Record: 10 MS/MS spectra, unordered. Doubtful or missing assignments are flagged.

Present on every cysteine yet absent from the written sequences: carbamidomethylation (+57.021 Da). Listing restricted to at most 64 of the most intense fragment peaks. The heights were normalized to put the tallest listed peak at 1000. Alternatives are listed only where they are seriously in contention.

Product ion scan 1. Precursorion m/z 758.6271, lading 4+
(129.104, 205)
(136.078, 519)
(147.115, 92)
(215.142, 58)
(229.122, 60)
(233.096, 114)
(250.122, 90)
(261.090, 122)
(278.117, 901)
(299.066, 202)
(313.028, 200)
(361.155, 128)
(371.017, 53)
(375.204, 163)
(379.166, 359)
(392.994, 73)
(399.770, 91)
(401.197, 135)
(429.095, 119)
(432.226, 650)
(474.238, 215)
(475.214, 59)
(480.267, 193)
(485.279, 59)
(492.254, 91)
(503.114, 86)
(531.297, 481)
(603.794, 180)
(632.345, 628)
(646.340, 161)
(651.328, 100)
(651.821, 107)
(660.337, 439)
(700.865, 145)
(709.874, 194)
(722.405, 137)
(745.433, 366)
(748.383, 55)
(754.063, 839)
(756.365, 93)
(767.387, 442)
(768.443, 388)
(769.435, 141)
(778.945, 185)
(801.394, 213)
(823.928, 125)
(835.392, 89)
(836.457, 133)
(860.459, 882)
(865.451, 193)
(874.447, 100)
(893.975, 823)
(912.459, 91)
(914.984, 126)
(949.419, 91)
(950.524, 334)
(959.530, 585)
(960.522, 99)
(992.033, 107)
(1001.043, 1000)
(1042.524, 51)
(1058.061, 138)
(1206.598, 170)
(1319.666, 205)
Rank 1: KN(deam)YSPYYNTIDDLKDQIVDLTVGNNK - 0.75; else KNYSPYYNTIDDLKDQIVDLTVGNNK picked at isotope +1 - 0.20; else KNYSPYYN(deam)TIDDLKDQIVDLTVGNNK - 0.05
Precursor neutral mass: 3030.479 Da
Explained peaks for the first candidate: 129.10 y1-H2O, 136.08 Imm-Y, 147.12 y1, 215.14 internal TI, 229.12 internal ID, 250.12 internal YN-CO, 278.12 internal YN, 361.16 internal YNT-H2O, 375.20 y3, 379.17 internal YNT, 432.23 y4, 480.27 y9(2+), 485.28 internal LKDQ, 492.25 internal YNTI, 531.30 y5, 632.35 y6, 722.41 y13(2+), 745.43 y7, 778.95 y14(2+), 836.46 y15(2+), 860.46 y8, 893.98 y16(2+), 950.52 y17(2+), 959.53 y9, 992.03 y18-H2O(2+), 1001.04 y18(2+), 1058.06 y19(2+)

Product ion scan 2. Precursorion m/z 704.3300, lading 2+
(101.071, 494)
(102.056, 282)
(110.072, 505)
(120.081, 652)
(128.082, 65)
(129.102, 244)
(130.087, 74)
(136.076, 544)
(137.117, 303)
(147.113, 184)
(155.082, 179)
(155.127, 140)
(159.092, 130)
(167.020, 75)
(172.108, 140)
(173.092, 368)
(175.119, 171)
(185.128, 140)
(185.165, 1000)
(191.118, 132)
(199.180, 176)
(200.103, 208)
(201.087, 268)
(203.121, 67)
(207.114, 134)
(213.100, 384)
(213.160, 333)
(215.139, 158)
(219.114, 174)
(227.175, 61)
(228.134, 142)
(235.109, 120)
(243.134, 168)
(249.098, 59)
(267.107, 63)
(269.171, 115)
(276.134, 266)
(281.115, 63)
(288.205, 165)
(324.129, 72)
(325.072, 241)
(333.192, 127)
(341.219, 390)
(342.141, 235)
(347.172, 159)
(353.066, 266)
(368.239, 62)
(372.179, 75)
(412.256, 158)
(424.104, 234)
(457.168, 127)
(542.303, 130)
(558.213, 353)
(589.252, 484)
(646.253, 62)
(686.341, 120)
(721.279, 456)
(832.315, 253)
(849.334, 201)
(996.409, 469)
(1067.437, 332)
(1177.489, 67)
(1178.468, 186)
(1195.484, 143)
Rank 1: LVQAFQYTDEHG - 0.99
Formula: C63H90N16O21 | Precursor neutral mass: 1406.645 Da | Order not fixed by the main ion series: L1-V2, H11-G12
Explained peaks: 101.07 Imm-Q, 102.06 Imm-E, 110.07 Imm-H, 120.08 Imm-F, 136.08 Imm-Y, 172.11 internal QA-CO, 185.17 a2, 191.12 internal AF-CO, 200.10 internal QA, 213.10 y2, 213.16 b2, 219.11 internal AF, 228.13 internal VQ, 249.10 internal EH-H2O, 267.11 internal EH, 276.13 internal FQ, 324.13 y3-H2O, 341.22 b3, 342.14 y3, 347.17 internal QAF, 412.26 b4, 457.17 y4, 542.30 b5-NH3, 558.21 y5, 589.25 y10-H2O(2+), 721.28 y6, 832.32 y7-NH3, 849.33 y7, 996.41 y8, 1067.44 y9, 1177.49 y10-H2O, 1178.47 y10-NH3

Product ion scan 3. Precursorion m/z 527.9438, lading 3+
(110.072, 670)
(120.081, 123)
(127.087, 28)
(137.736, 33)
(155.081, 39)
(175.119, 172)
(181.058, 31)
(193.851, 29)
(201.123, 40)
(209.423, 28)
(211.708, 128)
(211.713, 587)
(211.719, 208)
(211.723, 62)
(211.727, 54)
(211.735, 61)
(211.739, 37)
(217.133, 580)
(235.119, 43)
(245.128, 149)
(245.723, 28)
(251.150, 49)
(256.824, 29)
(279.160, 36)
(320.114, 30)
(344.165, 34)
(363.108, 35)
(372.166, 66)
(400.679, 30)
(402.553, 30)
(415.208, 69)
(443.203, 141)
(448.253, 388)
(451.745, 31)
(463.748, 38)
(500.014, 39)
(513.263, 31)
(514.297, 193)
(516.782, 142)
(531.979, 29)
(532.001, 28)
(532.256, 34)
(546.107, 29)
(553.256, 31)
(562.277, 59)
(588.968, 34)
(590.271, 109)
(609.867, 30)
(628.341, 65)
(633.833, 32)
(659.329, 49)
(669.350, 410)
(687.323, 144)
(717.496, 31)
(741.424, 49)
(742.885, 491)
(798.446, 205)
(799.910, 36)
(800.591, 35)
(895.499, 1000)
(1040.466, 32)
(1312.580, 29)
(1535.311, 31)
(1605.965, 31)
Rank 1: PFASFHPGLNPLER - 0.99
Formula: C74H108N20O19 | Precursor neutral mass: 1580.810 Da | Order not fixed by the main ion series: S4-F5, P11-E13
Explained peaks: 110.07 Imm-H, 120.08 Imm-F, 127.09 internal PG-CO, 155.08 internal PG, 175.12 y1, 217.13 a2, 235.12 internal HP, 245.13 b2, 344.17 b6(2+), 372.17 internal SFH, 443.20 internal ASFH, 448.25 y8(2+), 514.30 y4, 516.78 y9(2+), 532.26 b5-H2O, 628.34 y5, 633.83 y11(2+), 659.33 a6, 669.35 y12(2+), 687.32 b6, 741.42 y6, 742.89 y13(2+), 798.45 y7, 895.50 y8

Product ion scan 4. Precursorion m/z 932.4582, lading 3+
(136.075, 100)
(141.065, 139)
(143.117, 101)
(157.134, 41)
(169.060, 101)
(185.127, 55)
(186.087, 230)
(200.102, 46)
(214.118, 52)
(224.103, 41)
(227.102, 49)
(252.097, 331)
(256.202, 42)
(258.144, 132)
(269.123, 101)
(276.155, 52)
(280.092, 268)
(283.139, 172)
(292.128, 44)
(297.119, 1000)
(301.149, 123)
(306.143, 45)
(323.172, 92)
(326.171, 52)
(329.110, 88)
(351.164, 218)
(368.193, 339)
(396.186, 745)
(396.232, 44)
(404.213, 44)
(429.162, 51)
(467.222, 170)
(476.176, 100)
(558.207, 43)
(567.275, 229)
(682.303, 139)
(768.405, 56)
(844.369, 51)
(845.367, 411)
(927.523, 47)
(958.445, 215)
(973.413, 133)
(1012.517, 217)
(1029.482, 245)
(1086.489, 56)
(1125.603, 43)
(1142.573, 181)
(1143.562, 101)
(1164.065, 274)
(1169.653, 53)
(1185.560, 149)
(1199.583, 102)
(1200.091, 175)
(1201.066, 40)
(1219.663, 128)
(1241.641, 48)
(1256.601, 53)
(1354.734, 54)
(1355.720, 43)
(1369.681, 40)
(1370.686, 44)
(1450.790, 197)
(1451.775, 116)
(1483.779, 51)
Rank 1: (ac)-QQVAPTDDETGKELVLALYDYQEK - 0.99
Formula: C123H191N29O45 | Precursor neutral mass: 2794.353 Da | Order not fixed by the main ion series: Q1-V3, P5-K12, E23-K24
Explained peaks: 136.08 Imm-Y, 258.14 y2-H2O, 276.16 y2, 404.21 y3, 429.16 internal PTDD, 558.21 internal PTDDE, 567.28 y4, 682.30 y5, 845.37 y6, 958.45 y7, 1029.48 y8, 1142.57 y9, 1164.07 y20(2+), 1199.58 y21(2+), 1200.09 y21(2+) iso1, 1241.64 y10, 1354.73 y11, 1483.78 y12

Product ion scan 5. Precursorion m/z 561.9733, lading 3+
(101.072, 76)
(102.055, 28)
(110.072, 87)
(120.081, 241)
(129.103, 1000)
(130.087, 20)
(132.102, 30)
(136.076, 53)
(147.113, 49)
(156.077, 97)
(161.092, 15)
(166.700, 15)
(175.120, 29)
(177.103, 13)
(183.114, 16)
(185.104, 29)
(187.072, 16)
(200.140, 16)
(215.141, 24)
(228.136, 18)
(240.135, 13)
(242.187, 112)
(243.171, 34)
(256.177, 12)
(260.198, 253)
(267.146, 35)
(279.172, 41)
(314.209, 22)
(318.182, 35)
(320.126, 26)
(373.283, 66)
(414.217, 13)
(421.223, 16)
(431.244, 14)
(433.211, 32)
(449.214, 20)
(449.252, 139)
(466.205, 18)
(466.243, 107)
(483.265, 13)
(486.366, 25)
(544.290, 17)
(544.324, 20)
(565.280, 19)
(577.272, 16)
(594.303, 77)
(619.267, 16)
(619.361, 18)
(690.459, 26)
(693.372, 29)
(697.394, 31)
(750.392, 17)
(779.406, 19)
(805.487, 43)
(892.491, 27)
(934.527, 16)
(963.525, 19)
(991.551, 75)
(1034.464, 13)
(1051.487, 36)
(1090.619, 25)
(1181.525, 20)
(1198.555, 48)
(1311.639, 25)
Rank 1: KAEHQVGEDGFLLKI - 0.99
Formula: C76H122N20O23 | Precursor neutral mass: 1682.898 Da | Order not fixed by the main ion series: K1-A2, E3-H4
Explained peaks: 101.07 Imm-Q, 102.06 Imm-E, 110.07 Imm-H, 120.08 Imm-F, 132.10 y1, 183.11 b2-NH3, 200.14 b2, 242.19 y2-H2O, 243.17 y2-NH3, 260.20 y2, 318.18 internal GFL, 320.13 internal DGF, 373.28 y3, 433.21 internal DGFL, 449.21 b4-NH3, 466.21 internal AEHQ, 466.24 b4, 486.37 y4, 577.27 b5-NH3, 594.30 b5, 690.46 y6, 693.37 b6, 750.39 b7, 805.49 y7, 934.53 y8, 991.55 y9, 1034.46 b10-NH3, 1051.49 b10, 1090.62 y10, 1181.53 b11-NH3, 1198.56 b11, 1311.64 b12

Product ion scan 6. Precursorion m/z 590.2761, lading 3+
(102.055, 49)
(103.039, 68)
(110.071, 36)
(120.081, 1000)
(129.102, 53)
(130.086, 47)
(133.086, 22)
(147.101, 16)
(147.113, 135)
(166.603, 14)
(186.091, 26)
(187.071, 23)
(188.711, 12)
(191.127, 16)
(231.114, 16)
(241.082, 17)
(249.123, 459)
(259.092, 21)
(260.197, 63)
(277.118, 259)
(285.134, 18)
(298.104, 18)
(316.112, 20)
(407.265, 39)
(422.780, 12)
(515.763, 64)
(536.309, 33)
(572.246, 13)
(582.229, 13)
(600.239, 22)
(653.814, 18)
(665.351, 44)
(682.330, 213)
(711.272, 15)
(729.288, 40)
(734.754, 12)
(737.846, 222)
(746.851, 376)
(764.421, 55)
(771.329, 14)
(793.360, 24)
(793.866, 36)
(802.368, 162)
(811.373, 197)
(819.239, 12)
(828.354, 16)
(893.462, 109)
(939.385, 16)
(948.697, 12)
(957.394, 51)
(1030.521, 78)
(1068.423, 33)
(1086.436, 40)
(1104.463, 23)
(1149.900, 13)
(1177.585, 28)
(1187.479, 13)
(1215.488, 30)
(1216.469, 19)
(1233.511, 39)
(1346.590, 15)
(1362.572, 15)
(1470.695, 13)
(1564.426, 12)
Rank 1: FEEGEFHEVEEFIK - 0.99
Formula: C82H113N17O27 | Precursor neutral mass: 1767.806 Da | Order not fixed by the main ion series: none
Explained peaks: 102.06 Imm-E, 110.07 Imm-H, 120.08 Imm-F, 129.10 y1-H2O, 130.09 y1-NH3, 147.11 y1, 187.07 internal EG, 241.08 internal EE-H2O, 249.12 a2, 259.09 internal EE, 260.20 y2, 277.12 b2, 285.13 internal FH, 298.10 internal EEG-H2O, 316.11 internal EEG, 407.27 y3, 515.76 y8(2+), 536.31 y4, 653.81 y10(2+), 665.35 y5, 682.33 y11(2+), 737.85 y12-H2O(2+), 746.85 y12(2+), 764.42 y6, 802.37 y13-H2O(2+), 811.37 y13(2+), 893.46 y7, 1030.52 y8, 1104.46 b9, 1177.59 y9, 1215.49 b10-H2O, 1233.51 b10

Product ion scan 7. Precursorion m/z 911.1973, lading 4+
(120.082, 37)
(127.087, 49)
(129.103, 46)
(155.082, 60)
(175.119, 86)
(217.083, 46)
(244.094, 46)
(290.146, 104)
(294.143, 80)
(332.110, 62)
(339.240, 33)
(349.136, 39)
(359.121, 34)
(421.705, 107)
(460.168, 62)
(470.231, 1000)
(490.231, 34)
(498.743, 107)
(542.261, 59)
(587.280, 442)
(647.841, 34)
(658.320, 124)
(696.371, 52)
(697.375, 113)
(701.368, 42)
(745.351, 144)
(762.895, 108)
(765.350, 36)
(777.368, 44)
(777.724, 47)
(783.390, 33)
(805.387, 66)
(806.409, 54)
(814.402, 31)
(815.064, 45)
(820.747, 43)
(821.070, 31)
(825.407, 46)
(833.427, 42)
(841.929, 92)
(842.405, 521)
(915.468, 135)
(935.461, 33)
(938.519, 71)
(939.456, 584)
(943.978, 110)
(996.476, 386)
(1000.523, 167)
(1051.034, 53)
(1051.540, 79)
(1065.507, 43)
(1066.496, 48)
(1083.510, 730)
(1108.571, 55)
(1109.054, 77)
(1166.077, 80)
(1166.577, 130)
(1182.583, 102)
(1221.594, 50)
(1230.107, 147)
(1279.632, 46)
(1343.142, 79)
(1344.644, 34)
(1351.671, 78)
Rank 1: PLKNQDEINKNVMSAFGLTDDQVSGPPSAPAEDR picked at isotope +1 - 0.90
Formula: C154H246N44O56S | Precursor neutral mass: 3640.760 Da (M+1 peak) | Order not fixed by the main ion series: P1-K3, N4-D6, I8-N11, A31-E32
Explained peaks: 120.08 Imm-F, 127.09 internal GP-CO, 155.08 internal GP, 175.12 y1, 217.08 internal TD, 244.09 internal QD, 290.15 y2, 294.14 y5(2+), 332.11 internal TDD, 339.24 b3, 359.12 internal DDQ, 421.71 y8(2+), 460.17 internal TDDQ, 470.23 y9(2+), 490.23 y4, 498.74 y10(2+), 542.26 y11(2+), 587.28 y5, 647.84 b11(2+), 658.32 y6, 696.37 b6, 697.38 b12(2+), 745.35 y7, 762.90 b13(2+), 777.72 b21(3+), 806.41 b14(2+), 825.41 b7, 833.43 b15-NH3(2+), 841.93 b15(2+), 842.41 y8, 915.47 b16(2+), 935.46 b17-NH3(2+), 939.46 y9, 943.98 b17(2+), 996.48 y10, 1000.52 b18(2+), 1051.03 b19(2+), 1051.54 b19(2+) iso1, 1065.51 y11-H2O, 1066.50 y11-NH3, 1083.51 y11, 1108.57 b20(2+), 1166.08 b21(2+), 1166.58 b21(2+) iso1, 1182.58 y12, 1221.59 b22-NH3(2+), 1230.11 b22(2+), 1279.63 b23(2+), 1343.14 b25-NH3(2+), 1351.67 b25(2+)

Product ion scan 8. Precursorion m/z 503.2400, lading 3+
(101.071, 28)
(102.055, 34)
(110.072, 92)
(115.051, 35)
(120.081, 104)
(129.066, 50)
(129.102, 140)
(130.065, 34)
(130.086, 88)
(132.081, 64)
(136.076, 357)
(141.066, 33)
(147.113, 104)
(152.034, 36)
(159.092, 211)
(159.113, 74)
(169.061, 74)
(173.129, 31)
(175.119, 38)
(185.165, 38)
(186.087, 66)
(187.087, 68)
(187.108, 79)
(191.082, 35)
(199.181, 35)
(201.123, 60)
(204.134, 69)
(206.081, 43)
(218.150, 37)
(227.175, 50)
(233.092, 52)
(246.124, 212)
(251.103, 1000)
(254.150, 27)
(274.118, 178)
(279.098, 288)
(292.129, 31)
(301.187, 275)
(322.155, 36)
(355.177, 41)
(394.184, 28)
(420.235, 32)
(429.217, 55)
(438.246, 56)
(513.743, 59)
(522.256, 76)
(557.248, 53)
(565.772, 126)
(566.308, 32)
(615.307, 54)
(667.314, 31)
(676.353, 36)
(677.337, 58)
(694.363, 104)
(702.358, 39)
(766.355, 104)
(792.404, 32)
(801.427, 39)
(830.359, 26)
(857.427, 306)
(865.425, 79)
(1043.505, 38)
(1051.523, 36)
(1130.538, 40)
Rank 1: N(deam)YVSWYQQHPGK - 0.98
Formula: C70H94N18O20 | Precursor neutral mass: 1506.698 Da | Order not fixed by the main ion series: N1-Y2
Explained peaks: 101.07 Imm-Q, 110.07 Imm-H, 129.10 y1-H2O, 130.09 y1-NH3, 136.08 Imm-Y, 147.11 y1, 159.09 Imm-W, 187.11 y2-NH3, 204.13 y2, 246.12 internal SW-CO, 251.10 a2, 274.12 internal SW, 279.10 b2, 292.13 internal YQ, 301.19 y3, 394.18 internal QQH, 420.24 y4-H2O, 429.22 y7(2+), 438.25 y4, 513.74 y8-NH3(2+), 522.26 y8(2+), 557.25 internal YQQH, 565.77 y9(2+), 566.31 y5, 615.31 y10(2+), 677.34 y6-NH3, 694.36 y6, 857.43 y7, 1043.51 y8, 1130.54 y9

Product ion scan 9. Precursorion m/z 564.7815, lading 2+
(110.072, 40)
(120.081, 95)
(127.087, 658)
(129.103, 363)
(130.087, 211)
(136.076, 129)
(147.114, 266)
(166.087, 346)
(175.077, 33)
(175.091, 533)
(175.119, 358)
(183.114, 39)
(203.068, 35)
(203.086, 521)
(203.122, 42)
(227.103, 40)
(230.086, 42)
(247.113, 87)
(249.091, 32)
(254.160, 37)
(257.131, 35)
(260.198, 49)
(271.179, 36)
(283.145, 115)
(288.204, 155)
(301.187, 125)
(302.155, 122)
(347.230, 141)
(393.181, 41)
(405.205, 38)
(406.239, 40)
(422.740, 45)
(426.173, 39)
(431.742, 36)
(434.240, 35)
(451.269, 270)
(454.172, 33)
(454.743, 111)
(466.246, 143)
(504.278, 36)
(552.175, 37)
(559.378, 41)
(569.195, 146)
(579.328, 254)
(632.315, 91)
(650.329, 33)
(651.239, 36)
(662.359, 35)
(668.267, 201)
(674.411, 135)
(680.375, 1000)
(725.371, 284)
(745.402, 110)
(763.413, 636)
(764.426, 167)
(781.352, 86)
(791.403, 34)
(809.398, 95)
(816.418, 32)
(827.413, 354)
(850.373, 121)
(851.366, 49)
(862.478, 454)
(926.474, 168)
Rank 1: AMVM(ox)TQYIR - 0.99
Formula: C48H81N13O14S2 | Precursor neutral mass: 1127.548 Da | Order not fixed by the main ion series: A1-M2
Explained peaks: 136.08 Imm-Y, 175.09 a2, 175.12 y1, 203.09 b2, 247.11 internal VM(ox), 249.09 internal M(ox)T, 271.18 y2-NH3, 288.20 y2, 302.16 b3, 393.18 internal TQY, 405.21 y6-H2O(2+), 434.24 y3-NH3, 451.27 y3, 454.74 y7-H2O(2+), 579.33 y4, 662.36 y5-H2O, 680.38 y5, 763.41 y6-CH4SO, 809.40 y6-H2O, 827.41 y6, 862.48 y7-CH4SO, 926.47 y7

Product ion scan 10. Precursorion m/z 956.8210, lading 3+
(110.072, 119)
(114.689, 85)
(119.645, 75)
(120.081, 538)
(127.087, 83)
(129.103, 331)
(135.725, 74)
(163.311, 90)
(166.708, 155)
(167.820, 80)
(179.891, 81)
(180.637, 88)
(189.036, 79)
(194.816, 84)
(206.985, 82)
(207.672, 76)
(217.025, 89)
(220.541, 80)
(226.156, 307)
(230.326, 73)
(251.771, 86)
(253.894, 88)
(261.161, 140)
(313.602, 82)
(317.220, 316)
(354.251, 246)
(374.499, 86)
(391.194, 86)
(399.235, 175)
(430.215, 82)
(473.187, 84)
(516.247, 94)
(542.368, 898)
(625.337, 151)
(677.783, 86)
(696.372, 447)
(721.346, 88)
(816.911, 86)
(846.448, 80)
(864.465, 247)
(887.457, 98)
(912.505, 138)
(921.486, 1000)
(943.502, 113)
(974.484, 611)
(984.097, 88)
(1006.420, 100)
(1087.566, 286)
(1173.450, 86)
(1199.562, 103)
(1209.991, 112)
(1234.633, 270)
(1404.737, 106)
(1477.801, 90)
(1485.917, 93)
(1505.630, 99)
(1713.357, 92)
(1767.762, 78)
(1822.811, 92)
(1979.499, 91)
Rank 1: ERIPEAPAGPPSDFGLFLSDDDPKKGI - 0.90
Formula: C129H198N32O42 | Precursor neutral mass: 2867.441 Da | Order not fixed by the main ion series: E1-I3, P4-E5, P7-A8, P10-F14, G15-L16, P23-K24, K25-I27
Explained peaks: 120.08 Imm-F, 226.16 internal PK, 261.16 internal LF, 317.22 y3, 354.25 internal PKK, 399.24 b3, 542.37 y5, 625.34 b5, 696.37 b6, 846.45 b8-H2O, 864.47 b8, 887.46 y8, 921.49 b9, 974.48 y9, 1087.57 y10, 1234.63 y11, 1404.74 y13

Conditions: Derived from Homo sapiens. The data were collected using HCD fragmentation.